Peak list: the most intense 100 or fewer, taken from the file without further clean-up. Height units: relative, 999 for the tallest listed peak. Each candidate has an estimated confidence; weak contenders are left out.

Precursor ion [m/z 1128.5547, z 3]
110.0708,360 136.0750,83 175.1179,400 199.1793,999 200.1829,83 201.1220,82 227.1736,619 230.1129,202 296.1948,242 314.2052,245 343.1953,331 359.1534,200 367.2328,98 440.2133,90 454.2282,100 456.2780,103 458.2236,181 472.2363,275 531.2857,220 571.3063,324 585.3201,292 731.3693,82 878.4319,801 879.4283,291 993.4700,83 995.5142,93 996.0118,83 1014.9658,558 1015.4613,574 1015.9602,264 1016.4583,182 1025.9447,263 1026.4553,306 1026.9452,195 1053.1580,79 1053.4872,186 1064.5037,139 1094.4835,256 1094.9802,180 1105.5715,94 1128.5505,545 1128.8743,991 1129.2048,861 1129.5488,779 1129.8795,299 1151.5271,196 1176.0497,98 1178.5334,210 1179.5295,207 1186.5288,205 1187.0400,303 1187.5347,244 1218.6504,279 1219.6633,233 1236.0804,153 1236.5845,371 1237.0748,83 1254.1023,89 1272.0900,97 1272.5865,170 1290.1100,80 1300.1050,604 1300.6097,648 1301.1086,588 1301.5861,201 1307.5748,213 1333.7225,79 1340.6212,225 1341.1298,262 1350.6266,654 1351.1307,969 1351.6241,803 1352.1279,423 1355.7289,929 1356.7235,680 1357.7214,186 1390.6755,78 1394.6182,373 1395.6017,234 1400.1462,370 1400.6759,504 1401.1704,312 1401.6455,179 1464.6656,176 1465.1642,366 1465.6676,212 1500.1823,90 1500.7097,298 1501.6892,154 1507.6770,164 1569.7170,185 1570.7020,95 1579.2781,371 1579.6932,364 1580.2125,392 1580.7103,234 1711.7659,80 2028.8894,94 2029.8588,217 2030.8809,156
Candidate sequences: not identified

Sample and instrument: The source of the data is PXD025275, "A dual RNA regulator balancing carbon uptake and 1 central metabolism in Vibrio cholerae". Biological source: Vibrio cholerae O1 biovar El Tor str. N16961. Sample details: material: cell lysate immunoprecipitate; genotype: wild type with SPA-tagged vcdP over-expression plasmid; treatment: anti-FLAG pull-down; medium: LB; time: mid-log phase. Digestion enzyme: trypsin. Fragmentation by HCD; spectra measured on Q Exactive Plus.